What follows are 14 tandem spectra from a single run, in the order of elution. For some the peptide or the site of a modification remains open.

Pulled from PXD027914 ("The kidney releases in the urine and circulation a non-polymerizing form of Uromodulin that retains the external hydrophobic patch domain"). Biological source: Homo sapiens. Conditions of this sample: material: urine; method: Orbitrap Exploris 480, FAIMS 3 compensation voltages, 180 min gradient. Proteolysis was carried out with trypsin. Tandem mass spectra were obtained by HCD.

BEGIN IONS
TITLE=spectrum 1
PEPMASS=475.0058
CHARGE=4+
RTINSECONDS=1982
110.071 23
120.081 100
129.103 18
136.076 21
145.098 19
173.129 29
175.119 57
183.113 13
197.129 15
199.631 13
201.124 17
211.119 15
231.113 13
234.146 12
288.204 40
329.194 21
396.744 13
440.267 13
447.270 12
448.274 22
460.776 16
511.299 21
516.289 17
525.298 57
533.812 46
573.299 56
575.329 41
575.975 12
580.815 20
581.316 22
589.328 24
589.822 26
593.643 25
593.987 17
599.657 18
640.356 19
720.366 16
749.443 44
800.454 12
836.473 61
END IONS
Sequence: TARPPLREQQFN[-17.0265]STIR (0.35); other (0.65)
Explained peaks:
175.119,y1
288.204,y2
573.299,y5
720.366,y6
329.194,b3
396.744,b7(2+)
525.298,b9(2+)
589.328,b10(2+)
516.289,b9-H2O(2+)
580.815,b10-NH3(2+)
145.098,a2
120.081,immonium F
581.316,b10-NH3(2+) M+1

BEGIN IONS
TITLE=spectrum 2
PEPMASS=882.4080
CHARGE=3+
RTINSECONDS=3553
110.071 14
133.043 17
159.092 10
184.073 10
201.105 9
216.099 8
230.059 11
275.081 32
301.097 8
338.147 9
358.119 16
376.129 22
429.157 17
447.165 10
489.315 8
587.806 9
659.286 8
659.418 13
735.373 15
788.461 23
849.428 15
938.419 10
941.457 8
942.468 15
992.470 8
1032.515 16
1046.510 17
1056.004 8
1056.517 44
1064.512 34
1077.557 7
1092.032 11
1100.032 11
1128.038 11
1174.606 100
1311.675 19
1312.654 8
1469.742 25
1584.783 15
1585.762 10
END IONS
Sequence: C[+57.0215]NTAAPM[+15.9949]WLN[+0.9840]GTHPSSDEGIVSRK (0.85); C[+57.0215]NTAAP[+15.9949]MWLN[+0.9840]GTHPSSDEGIVSRK (0.10)
These differ only in where the modification sits.
Explained peaks for the leading candidate:
489.315,y4
659.418,y6
788.461,y7
1077.557,y10
1174.606,y11
587.806,y11(2+)
1311.675,y12
1469.742,y14
735.373,y14(2+)
849.428,y16(2+)
942.468,y17(2+)
1064.512,y19(2+)
1100.032,y20(2+)
275.081,b2
376.129,b3
447.165,b4
1032.515,y19-CH4SO(2+)
1056.004,y19-NH3(2+)
358.119,b3-H2O
429.157,b4-H2O
133.043,a1
216.099,internal-NT
659.286,internal-PM[+15.9949]WLN[+0.9840]
110.071,immonium H
159.092,immonium W

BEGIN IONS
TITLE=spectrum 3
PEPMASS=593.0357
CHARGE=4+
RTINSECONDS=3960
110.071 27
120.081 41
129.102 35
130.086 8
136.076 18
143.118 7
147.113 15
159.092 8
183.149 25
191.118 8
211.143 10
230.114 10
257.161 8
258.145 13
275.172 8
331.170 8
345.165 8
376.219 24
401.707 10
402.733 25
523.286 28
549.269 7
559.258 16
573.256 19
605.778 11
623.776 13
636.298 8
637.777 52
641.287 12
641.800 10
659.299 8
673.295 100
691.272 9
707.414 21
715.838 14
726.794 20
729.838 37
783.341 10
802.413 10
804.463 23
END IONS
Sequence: KGDTFSC[+57.0215]M[+31.9898]VGHEALPLAFTQK (0.85); other (0.15)
Explained peaks:
147.113,y1
275.172,y2
376.219,y3
523.286,y4
707.414,y6
804.463,y7
402.733,y7(2+)
549.269,b5
636.298,b6
691.272,b12(2+)
726.794,b13(2+)
783.341,b14(2+)
129.102,y1-H2O
130.086,y1-NH3
257.161,y2-H2O
258.145,y2-NH3
110.071,immonium H
120.081,immonium F

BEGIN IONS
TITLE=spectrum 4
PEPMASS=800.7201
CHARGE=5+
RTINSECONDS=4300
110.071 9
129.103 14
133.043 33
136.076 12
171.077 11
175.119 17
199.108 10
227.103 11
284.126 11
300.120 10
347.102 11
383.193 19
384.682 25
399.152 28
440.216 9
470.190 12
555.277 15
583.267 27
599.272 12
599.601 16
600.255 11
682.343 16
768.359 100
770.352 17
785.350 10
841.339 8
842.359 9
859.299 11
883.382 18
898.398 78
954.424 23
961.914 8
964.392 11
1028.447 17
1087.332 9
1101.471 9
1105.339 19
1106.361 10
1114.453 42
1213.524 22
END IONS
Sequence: GDGW[+15.9949]HC[+57.0215]EC[+57.0215]SPGSC[+57.0215]GPGLDC[+57.0215]VPEGDALVC[+57.0215]ADPC[+57.0215]QAHR (0.25); GDGWHC[+57.0215]EC[+57.0215]SP[+15.9949]GSC[+57.0215]GPGLDC[+57.0215]VPEGDALVC[+57.0215]ADPC[+57.0215]QAHR (0.05); GDGWHC[+57.0215]EC[+57.0215]SPGSC[+57.0215]GP[+15.9949]GLDC[+57.0215]VPEGDALVC[+57.0215]ADPC[+57.0215]QAHR (0.05); other (0.65)
These differ only in where the modification sits.
Explained peaks for the leading candidate:
175.119,y1
768.359,y6
384.682,y6(2+)
883.382,y7
954.424,y8
1114.453,y9
1213.524,y10
785.350,y14(2+)
898.398,y16(2+)
599.272,y16(3+)
1105.339,b9
859.299,b16(2+)
1087.332,b9-H2O
199.108,internal-PE-CO
227.103,internal-PE
284.126,internal-PEG
347.102,internal-C[+57.0215]AD
383.193,internal-PGLD
399.152,internal-PEGD
470.190,internal-PEGDA
110.071,immonium H
133.043,immonium C(cam)
599.601,y16(3+) M+1

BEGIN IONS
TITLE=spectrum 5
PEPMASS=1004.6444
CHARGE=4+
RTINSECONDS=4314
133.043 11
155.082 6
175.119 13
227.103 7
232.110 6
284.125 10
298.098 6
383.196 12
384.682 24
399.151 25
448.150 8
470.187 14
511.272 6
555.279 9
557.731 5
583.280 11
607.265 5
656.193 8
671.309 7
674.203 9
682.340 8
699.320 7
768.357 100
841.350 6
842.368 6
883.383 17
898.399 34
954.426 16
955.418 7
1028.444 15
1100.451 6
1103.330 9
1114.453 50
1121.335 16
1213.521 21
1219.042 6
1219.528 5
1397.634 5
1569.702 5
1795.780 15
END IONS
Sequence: GDGW[+31.9898]HC[+57.0215]EC[+57.0215]SPGSC[+57.0215]GPGLDC[+57.0215]VPEGDALVC[+57.0215]ADPC[+57.0215]QAHR (0.35); other (0.65)
Explained peaks:
175.119,y1
511.272,y4
671.309,y5
768.357,y6
384.682,y6(2+)
883.383,y7
954.426,y8
1114.453,y9
557.731,y9(2+)
1213.521,y10
607.265,y10(2+)
1397.634,y12
699.320,y12(2+)
1569.702,y14
1795.780,y16
898.399,y16(2+)
1219.042,y22(2+)
448.150,b4
1121.335,b9
841.350,y15-NH3(2+)
1103.330,b9-H2O
155.082,internal-PG
227.103,internal-PE
284.125,internal-PEG
298.098,internal-HC[+57.0215]
383.196,internal-PGLD
399.151,internal-PEGD
470.187,internal-PEGDA
133.043,immonium C(cam)

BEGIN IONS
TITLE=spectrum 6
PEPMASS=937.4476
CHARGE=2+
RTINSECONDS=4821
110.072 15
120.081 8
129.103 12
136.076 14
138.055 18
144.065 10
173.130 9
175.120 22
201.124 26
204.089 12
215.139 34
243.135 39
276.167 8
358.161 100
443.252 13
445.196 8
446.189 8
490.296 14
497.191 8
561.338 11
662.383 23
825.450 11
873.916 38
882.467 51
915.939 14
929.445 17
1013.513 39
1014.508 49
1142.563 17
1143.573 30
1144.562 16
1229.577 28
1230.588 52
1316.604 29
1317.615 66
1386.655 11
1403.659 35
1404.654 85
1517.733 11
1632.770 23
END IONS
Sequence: LEN[+0.9840]LSSSEMGYTATLTR (0.90)
Explained peaks:
175.120,y1
276.167,y2
490.296,y4
561.338,y5
662.383,y6
825.450,y7
882.467,y8
1013.513,y9
1142.563,y10
1229.577,y11
1316.604,y12
1403.659,y13
243.135,b2
358.161,b3
215.139,a2
173.130,internal-LS-CO
201.124,internal-LS
445.196,internal-EN[+0.9840]LS
136.076,immonium Y
1014.508,y9 M+1

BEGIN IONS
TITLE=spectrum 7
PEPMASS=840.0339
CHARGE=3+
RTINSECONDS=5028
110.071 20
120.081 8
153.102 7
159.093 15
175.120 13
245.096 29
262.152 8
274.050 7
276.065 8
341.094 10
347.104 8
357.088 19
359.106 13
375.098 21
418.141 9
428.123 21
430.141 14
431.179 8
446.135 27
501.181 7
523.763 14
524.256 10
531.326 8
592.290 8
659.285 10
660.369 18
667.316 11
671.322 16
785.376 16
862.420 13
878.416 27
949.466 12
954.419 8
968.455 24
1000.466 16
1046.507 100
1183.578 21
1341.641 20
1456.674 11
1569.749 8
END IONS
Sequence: C[+57.0215]N[+0.9840]TAAPM[+15.9949]WLN[+0.9840]GTHPSSDEGIVSR (0.80); C[+57.0215]N[+0.9840]TAAP[+15.9949]MWLN[+0.9840]GTHPSSDEGIVSR (0.15)
These differ only in where the modification sits.
Explained peaks for the leading candidate:
175.120,y1
262.152,y2
531.326,y5
660.369,y6
862.420,y8
949.466,y9
1046.507,y10
523.763,y10(2+)
1183.578,y11
592.290,y11(2+)
1341.641,y13
671.322,y13(2+)
1456.674,y14
1569.749,y15
785.376,y15(2+)
878.416,y16(2+)
1000.466,y18(2+)
276.065,b2
359.106,b3-H2O
430.141,b4-H2O
501.181,b5-H2O
245.096,internal-PM[+15.9949]
431.179,internal-PM[+15.9949]W
659.285,internal-PM[+15.9949]WLN[+0.9840]
110.071,immonium H
159.093,immonium W

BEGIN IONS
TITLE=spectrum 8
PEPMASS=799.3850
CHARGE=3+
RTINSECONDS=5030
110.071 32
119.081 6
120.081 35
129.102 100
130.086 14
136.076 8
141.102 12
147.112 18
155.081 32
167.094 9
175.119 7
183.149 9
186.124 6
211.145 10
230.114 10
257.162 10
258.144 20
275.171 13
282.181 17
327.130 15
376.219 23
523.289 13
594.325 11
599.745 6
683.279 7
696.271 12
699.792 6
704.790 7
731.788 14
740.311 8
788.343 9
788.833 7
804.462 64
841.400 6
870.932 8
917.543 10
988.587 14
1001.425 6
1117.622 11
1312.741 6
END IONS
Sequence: [+43.0058]-KGDTFSC[+57.0215]M[+15.9949]VGHEALPLAFTQK (0.30); other (0.70)
Explained peaks:
147.112,y1
275.171,y2
376.219,y3
523.289,y4
594.325,y5
804.462,y7
917.543,y8
988.587,y9
1117.622,y10
704.790,b12(2+)
740.311,b13(2+)
129.102,y1-H2O
130.086,y1-NH3
257.162,y2-H2O
258.144,y2-NH3
327.130,b3-NH3
696.271,b12-NH3(2+)
731.788,b13-NH3(2+)
788.343,b14-NH3(2+)
183.149,internal-LP-CO
211.145,internal-LP
230.114,internal-TQ
282.181,internal-ALP
110.071,immonium H
120.081,immonium F

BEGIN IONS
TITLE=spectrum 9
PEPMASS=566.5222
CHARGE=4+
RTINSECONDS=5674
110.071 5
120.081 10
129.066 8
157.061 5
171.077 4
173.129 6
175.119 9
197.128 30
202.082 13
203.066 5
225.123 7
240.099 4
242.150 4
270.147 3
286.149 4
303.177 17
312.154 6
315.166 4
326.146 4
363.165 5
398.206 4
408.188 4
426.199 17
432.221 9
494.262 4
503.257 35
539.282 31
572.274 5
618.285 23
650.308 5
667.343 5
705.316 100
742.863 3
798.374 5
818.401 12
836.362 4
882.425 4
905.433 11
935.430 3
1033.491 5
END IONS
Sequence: TN[+0.9840]STFVQALVEHVKEEC[+57.0215]DR (0.40); TNSTFVQ[+0.9840]ALVEHVKEEC[+57.0215]DR (0.20); other (0.40)
Explained peaks for the leading candidate:
175.119,y1
836.362,y6
935.430,y7
742.863,y12(2+)
798.374,y13-NH3(2+)
110.071,immonium H
120.081,immonium F

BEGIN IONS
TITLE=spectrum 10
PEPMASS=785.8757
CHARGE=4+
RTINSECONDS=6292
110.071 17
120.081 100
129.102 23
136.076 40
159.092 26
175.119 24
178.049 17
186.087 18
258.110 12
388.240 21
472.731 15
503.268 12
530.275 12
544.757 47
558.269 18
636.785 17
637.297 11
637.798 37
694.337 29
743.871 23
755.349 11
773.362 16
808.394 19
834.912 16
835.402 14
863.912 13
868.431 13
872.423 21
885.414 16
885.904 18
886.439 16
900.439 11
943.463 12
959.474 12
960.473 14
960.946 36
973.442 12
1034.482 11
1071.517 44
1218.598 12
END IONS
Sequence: unidentified

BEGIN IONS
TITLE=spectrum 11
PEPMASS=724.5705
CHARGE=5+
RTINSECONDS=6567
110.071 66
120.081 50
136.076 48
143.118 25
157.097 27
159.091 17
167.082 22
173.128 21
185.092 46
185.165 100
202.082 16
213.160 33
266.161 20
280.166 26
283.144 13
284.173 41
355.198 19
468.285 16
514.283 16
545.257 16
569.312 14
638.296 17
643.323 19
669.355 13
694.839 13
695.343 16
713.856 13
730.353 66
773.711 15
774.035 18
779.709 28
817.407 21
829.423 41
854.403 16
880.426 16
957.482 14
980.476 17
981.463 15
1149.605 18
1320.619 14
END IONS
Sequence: VLPSLGISN[+0.9840]VFTSHADLSGISNHSNIQVSEMVHK (0.20); VLPSLGISNVFTSHADLSGISN[+0.9840]HSNIQVSEMVHK (0.15); VLPSLGISNVFTSHADLSGISNHSN[+0.9840]IQVSEMVHK (0.15); other (0.50)
These differ only in where the modification sits.
Explained peaks for the leading candidate:
284.173,y2
514.283,y4
643.323,y5
730.353,y6
829.423,y7
957.482,y8
980.476,y27(3+)
213.160,b2
266.161,y2-H2O
185.165,a2
157.097,internal-PS-CO
167.082,internal-PS-H2O
185.092,internal-PS
202.082,internal-SN
355.198,internal-PSLG
468.285,internal-PSLGI
110.071,immonium H
120.081,immonium F

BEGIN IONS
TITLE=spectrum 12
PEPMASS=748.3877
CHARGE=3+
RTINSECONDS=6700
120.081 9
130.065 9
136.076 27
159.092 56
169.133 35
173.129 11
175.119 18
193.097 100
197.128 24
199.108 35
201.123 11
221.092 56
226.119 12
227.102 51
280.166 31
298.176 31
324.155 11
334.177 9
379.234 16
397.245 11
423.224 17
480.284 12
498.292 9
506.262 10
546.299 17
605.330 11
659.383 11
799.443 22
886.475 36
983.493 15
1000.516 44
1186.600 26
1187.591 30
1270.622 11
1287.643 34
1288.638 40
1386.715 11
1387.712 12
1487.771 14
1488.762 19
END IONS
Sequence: GYLPEPVTVTWNSGT[-18.0106]LTNGVR (0.85); other (0.15)
Explained peaks:
175.119,y1
546.299,y5
659.383,y6
799.443,y8
886.475,y9
1000.516,y10
1186.600,y11
1287.643,y12
1386.715,y13
1487.771,y14
221.092,b2
334.177,b3
983.493,y10-NH3
1270.622,y12-NH3
193.097,a2
169.133,internal-PV-CO
173.129,internal-VT-CO
197.128,internal-PV
199.108,internal-PE-CO
201.123,internal-VT
227.102,internal-PE
280.166,internal-PVT-H2O
298.176,internal-PVT
324.155,internal-PEP
397.245,internal-PVTV
423.224,internal-PEPV
498.292,internal-PVTVT
136.076,immonium Y
159.092,immonium W
1288.638,y12 M+1
1387.712,y13 M+1
1488.762,y14 M+1

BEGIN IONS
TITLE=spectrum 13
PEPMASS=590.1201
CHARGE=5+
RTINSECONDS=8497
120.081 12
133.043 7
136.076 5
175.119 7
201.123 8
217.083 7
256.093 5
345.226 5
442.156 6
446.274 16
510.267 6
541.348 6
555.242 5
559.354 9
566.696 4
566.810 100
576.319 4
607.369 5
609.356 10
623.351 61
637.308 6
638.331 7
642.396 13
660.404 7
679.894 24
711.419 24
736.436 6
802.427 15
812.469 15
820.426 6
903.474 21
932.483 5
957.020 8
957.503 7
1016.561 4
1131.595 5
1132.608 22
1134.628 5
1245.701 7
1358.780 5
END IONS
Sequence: LSLHRPALEDLLLGSEAN[-17.0265]LTC[+57.0215]TLTGLR (0.70); other (0.30)
Explained peaks:
175.119,y1
345.226,y3
446.274,y4
559.354,y5
660.404,y6
820.426,y7
1131.595,y10
201.123,b2
607.369,b5
1132.608,b10
566.810,b10(2+)
1245.701,b11
623.351,b11(2+)
1358.780,b12
679.894,b12(2+)
736.436,b13(2+)
957.020,b18(2+)
541.348,y5-H2O
642.396,y6-H2O
802.427,y7-H2O
903.474,y8-H2O
1016.561,y9-H2O
217.083,internal-SE
133.043,immonium C(cam)

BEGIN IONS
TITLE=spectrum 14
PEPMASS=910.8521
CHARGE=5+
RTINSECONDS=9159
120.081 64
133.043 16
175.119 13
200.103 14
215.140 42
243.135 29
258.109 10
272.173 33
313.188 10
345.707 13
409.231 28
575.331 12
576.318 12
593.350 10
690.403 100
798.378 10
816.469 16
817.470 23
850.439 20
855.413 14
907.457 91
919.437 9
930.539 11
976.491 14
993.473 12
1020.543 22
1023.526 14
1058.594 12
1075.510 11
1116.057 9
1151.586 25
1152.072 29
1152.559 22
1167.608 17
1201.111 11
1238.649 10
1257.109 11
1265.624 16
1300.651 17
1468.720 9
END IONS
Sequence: LEPVHLQLQC[+57.0215]M[+15.9949]SQEQLAQVAAN[+0.9840]ATKEFTEAFLGC[+57.0215]PAIHPR (0.70); other (0.30)
Explained peaks:
175.119,y1
272.173,y2
409.231,y3
593.350,y5
690.403,y6
345.707,y6(2+)
850.439,y7
907.457,y8
1020.543,y9
1167.608,y10
1238.649,y11
1468.720,y13
1116.057,y20(2+)
1151.586,y21(2+)
1201.111,y22(2+)
1300.651,y24(2+)
243.135,b2
576.318,b5
817.470,b7
930.539,b8
1058.594,b9
855.413,b14(2+)
919.437,b15(2+)
1075.510,b18(2+)
1152.072,b20-NH3(2+)
215.140,a2
200.103,internal-AQ
258.109,internal-QE
313.188,internal-QLA
575.331,internal-PVHLQ
120.081,immonium F
133.043,immonium C(cam)